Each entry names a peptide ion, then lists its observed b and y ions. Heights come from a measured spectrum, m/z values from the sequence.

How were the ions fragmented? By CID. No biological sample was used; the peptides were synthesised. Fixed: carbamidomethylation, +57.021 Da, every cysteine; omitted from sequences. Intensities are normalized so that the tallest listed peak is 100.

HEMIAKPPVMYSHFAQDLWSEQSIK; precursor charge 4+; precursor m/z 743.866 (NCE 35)
1. 661.647		100 <b17+++>
2. 726.362		100 <y12++>
3. 877.441		54 <y7>
4. 902.785		50 <y23+++>
5. 691.362		45 <y6>
6. 699.341		40 <b18+++>
7. 690.331		37 <y17+++>
8. 722.682		35 <y18+++>
9. 904.471		32 <b8>
10. 945.800		31 <y24+++>
11. 710.365		30 <b6>
12. 905.089		27 <b23+++>
13. 623.304		24 <b16+++>
14. 580.618		21 <b15+++>
15. 761.371		21 <b13++>
16. 582.270		20 <b5>
17. 692.841		19 <b12++>
18. 870.423		19 <b15++>
19. 1048.508		19 <b18++>
20. 755.033		18 <y19+++>
21. 838.407		17 <y14++>
22. 990.525		17 <y8>
23. 991.966		17 <b17++>
24. 657.309		16 <y16+++>
25. 1132.046		16 <y19++>
26. 452.739		15 <b8++>
27. 834.905		15 <b14++>
28. 604.330		14 <y5>
29. 985.459		14 <y16++>
30. 1105.552		14 <y9>
31. 790.378		13 <b20+++>
32. 794.891		13 <y13++>
33. 919.939		13 <y15++>
34. 556.939		12 <b14+++>
35. 649.325		11 <b11++>
36. 1083.520		11 <y18++>
37. 807.418		10 <b7>
38. 821.411		10 <y21+++>
39. 833.393		10 <b21+++>
40. 942.784		10 <b24+++>
41. 511.233		9 <b4>
42. 859.105		9 <y22+++>
43. 934.453		9 <b16++>
44. 1034.994		9 <y17++>
45. 404.213		8 <b7++>
46. 502.273		8 <b9++>
47. 613.628		8 <y15+++>
48. 876.079		8 <b22+++>
49. 267.109		7 <b2>
50. 475.287		7 <y4>
51. 617.309		7 <y10++>
52. 797.732		7 <y20+++>
53. 398.149		6 <b3>
54. 439.224		6 <y7++>
55. 1141.548		6 <b19++>
56. 462.230		5 <b12+++>
57. 507.916		5 <b13+++>
58. 530.263		5 <y13+++>
59. 567.794		5 <b10++>
60. 1003.539		5 <b9>
61. 1233.611		5 <y10>
62. 1304.648		5 <y11>
63. 347.229		4 <y3>
64. 355.686		4 <b6++>
65. 495.766		4 <y8++>
66. 559.274		4 <y14+++>
67. 1196.094		4 <y20++>
68. 553.280		3 <y9++>
69. 1231.612		3 <y21++>
70. 260.197		2 <y2>
71. 346.185		2 <y6++>
72. 378.865		2 <b10+++>
73. 1134.580		2 <b10>
74. 1185.064		2 <b20++>
75. 269.811		1 <b7+++>
76. 433.219		1 <b11+++>
77. 1313.615		1 <b22++>
78. 1384.675		1 <b12>

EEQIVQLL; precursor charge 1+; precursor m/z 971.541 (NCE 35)
1. 840.446		100 <b7>
2. 727.362		28 <b6>
3. 599.304		18 <b5>
4. 500.235		6 <b4>
5. 472.313		3 <y4>
6. 387.151		2 <b3>
7. 713.456		2 <y6>
8. 373.245		1 <y3>

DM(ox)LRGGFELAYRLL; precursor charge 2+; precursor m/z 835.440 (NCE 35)
1. 777.927		100 <y13++>
2. 748.472		25 <y6>
3. 713.351		20 <b12++>
4. 1138.625		15 <y10>
5. 769.893		10 <b13++>
6. 635.388		5 <y5>
7. 704.409		5 <y12++>
8. 922.409		5 <b8>

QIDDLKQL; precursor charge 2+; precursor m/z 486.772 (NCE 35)
1. 731.393		100 <y6>
2. 242.150		50 <b2>
3. 421.224		40 <b7++>
4. 713.383		28 <b6>
5. 841.441		21 <b7>
6. 357.177		15 <b3>
7. 585.288		15 <b5>
8. 472.204		14 <b4>
9. 616.366		14 <y5>
10. 388.255		13 <y3>
11. 501.340		9 <y4>
12. 260.160		8 <y2>
13. 366.200		3 <y6++>
14. 422.742		3 <y7++>

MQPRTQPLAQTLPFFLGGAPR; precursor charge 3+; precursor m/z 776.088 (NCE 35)
1. 961.525		100 <y9>
2. 683.369		95 <b12++>
3. 1028.046		18 <b19++>
4. 935.506		16 <b16++>
5. 481.266		15 <y9++>
6. 626.827		14 <b11++>
7. 964.017		14 <b17++>
8. 457.252		12 <y5>
9. 1034.078		10 <y19++>
10. 1365.731		6 <b12>
11. 570.336		5 <y6>
12. 576.303		5 <b10++>
13. 731.895		5 <b13++>
14. 878.964		5 <b15++>
15. 1074.609		5 <y10>
16. 512.274		4 <b9++>
17. 717.404		4 <y7>
18. 742.366		4 <b6>
19. 992.527		4 <b18++>
20. 1023.540		4 <b9>
21. 272.172		3 <y2>
22. 400.230		3 <y4>
23. 537.808		3 <y10++>
24. 652.362		3 <y12++>
25. 744.422		3 <y14++>
26. 864.473		3 <y8>
27. 1175.657		3 <y11>
28. 260.106		2 <b2>
29. 805.430		2 <b14++>
30. 952.503		2 <b8>
31. 1076.572		2 <b20++>
32. 1303.716		2 <y12>
33. 343.209		1 <y3>

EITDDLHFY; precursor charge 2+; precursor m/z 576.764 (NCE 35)
1. 809.346		100 <y6>
2. 455.701		92 <y7++>
3. 466.208		59 <y3>
4. 694.320		54 <y5>
5. 486.227		48 <b8++>
6. 910.394		43 <y7>
7. 344.182		24 <b3>
8. 971.447		23 <b8>
9. 329.150		22 <y2>
10. 182.081		17 <y1>
11. 459.209		14 <b4>
12. 824.378		13 <b7>
13. 243.134		7 <b2>
14. 687.320		7 <b6>
15. 412.693		6 <b7++>
16. 405.177		3 <y6++>
17. 512.243		2 <y8++>

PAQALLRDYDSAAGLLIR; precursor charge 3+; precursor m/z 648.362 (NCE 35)
1. 572.293		100 <b10++>
2. 887.994		86 <y16++>
3. 571.393		85 <y5>
4. 615.809		58 <b11++>
5. 642.430		58 <y6>
6. 823.965		54 <y15++>
7. 788.446		42 <y14++>
8. 865.489		39 <b8>
9. 923.513		37 <y17++>
10. 594.361		34 <b6>
11. 713.467		29 <y7>
12. 771.899		29 <b15++>
13. 800.499		29 <y8>
14. 686.846		27 <b13++>
15. 715.357		27 <b14++>
16. 731.904		25 <y13++>
17. 514.371		22 <y4>
18. 675.362		22 <y12++>
19. 915.526		22 <y9>
20. 401.287		19 <y3>
21. 297.156		17 <b3>
22. 433.248		17 <b8++>
23. 884.983		15 <b17++>
24. 481.277		14 <b5>
25. 357.237		12 <y7++>
26. 539.798		12 <y10++>
27. 597.312		12 <y11++>
28. 828.441		12 <b16++>
29. 288.203		10 <y2>
30. 1143.579		8 <b10>
31. 257.689		7 <y4++>
32. 368.193		7 <b4>
33. 458.267		7 <y9++>
34. 750.462		7 <b7>
35. 201.147		5 <y3++>
36. 321.719		5 <y6++>
37. 375.735		5 <b7++>
38. 1028.552		5 <b9>
39. 1078.589		5 <y10>
40. 286.200		3 <y5++>
41. 400.753		3 <y8++>
42. 1193.616		3 <y11>

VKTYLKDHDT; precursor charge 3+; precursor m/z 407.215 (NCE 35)
1. 496.738		100 <y8++>
2. 550.790		95 <b9++>
3. 560.785		62 <y9++>
4. 493.277		44 <b8++>
5. 487.178		27 <y4>
6. 329.218		12 <b3>
7. 228.171		10 <b2>
8. 446.214		9 <y7++>
9. 728.357		9 <y6>
10. 235.092		7 <y2>
11. 615.273		7 <y5>
12. 364.682		5 <y6++>
13. 367.234		5 <b6++>
14. 372.151		5 <y3>
15. 492.282		5 <b4>
16. 120.066		4 <y1>
17. 308.140		2 <y5++>
18. 605.366		2 <b5>
19. 891.421		2 <y7>
20. 303.186		1 <b5++>
21. 992.468		1 <y8>

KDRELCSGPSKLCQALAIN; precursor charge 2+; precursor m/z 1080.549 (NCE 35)
1. 1014.522		100 <b18++>
2. 957.980		40 <b17++>
3. 922.461		24 <b16++>
4. 958.988		17 <y17++>
5. 1016.501		13 <y18++>
6. 865.919		11 <b15++>
7. 1258.621		8 <b11>
8. 1371.705		6 <b12>
9. 946.441		4 <b8>
10. 642.357		3 <b5>
11. 830.401		3 <b14++>
12. 1030.571		3 <y9>
13. 889.420		2 <b7>
14. 902.476		2 <y8>
15. 1043.494		2 <b9>
16. 1130.526		2 <b10>
17. 1214.656		2 <y11>
18. 1271.678		2 <y12>
19. 1358.710		2 <y13>
20. 529.273		1 <b4>
21. 629.362		1 <y6>
22. 766.371		1 <b13++>
23. 802.388		1 <b6>
24. 880.937		1 <y16++>
25. 1518.740		1 <y14>
26. 1659.794		1 <b14>

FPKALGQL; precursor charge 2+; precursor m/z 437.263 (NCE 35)
1. 363.729		100 <y7++>
2. 371.716		72 <b7++>
3. 742.425		54 <b7>
4. 629.398		28 <y6>
5. 557.345		21 <b5>
6. 726.451		17 <y7>
7. 614.366		11 <b6>
8. 245.128		9 <b2>
9. 132.102		8 <y1>
10. 317.182		8 <y3>
11. 373.223		8 <b3>
12. 430.266		4 <y4>
13. 444.261		3 <b4>
14. 501.303		3 <y5>
15. 260.160		2 <y2>
16. 307.687		1 <b6++>